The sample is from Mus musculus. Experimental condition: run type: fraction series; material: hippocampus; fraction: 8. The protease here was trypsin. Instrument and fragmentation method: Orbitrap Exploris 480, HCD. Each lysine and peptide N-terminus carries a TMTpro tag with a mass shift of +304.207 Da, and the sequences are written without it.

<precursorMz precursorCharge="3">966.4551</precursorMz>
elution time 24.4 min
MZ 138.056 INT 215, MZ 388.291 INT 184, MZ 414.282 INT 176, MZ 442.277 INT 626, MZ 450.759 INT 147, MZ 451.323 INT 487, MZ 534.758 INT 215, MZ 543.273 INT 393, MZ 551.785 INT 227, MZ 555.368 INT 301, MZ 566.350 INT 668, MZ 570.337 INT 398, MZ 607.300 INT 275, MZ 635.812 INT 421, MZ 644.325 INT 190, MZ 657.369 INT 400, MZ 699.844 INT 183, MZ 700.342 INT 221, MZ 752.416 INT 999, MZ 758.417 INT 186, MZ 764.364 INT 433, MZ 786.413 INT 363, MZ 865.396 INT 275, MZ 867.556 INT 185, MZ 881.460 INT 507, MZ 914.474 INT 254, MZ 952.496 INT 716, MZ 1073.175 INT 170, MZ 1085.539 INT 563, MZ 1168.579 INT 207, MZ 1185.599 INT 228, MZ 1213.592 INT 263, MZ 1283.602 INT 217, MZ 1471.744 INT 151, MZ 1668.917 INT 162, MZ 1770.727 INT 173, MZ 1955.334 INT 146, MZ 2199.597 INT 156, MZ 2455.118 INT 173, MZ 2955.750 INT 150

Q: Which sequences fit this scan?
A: HQSEQGNQGQESDSEAEGEDK
Match confidence: confident, 99%

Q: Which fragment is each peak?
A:
ion	m/z
y(1)	451.323
y(2)	566.350
y(4)	752.416
y(5)	881.460
y(6)	952.496
y(8)	1168.579
y(9)	1283.602
b(1)	442.277
b(2)	570.337
b(3)	657.369
b(4)	786.413
b(5)	914.474
b(7)	1085.539
b(7)^2	543.273
b(8)	1213.592
b(8)^2	607.300
b(9)^2	635.812
b(10)^2	699.844
b(11)^2	764.364
b(13)^2	865.396
b(7)-17^2	534.758
a(1)	414.282
a(4)	758.417
a(8)	1185.599
b(10)^2 M+1	700.342

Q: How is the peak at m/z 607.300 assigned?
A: The ion b(8)^2 gives the peak at m/z 607.300; it corresponds to the first 8 residues (HQSEQGNQ), charge 2+.

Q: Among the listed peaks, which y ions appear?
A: y1, y2, y4, y5, y6, y8 and y9.

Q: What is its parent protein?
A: SPARC-like protein 1 (Sparcl1, P70663), residues 259 to 279.

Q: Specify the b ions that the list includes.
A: b1, b2, b3, b4, b5, b7, b8, b9, b10, b11 and b13.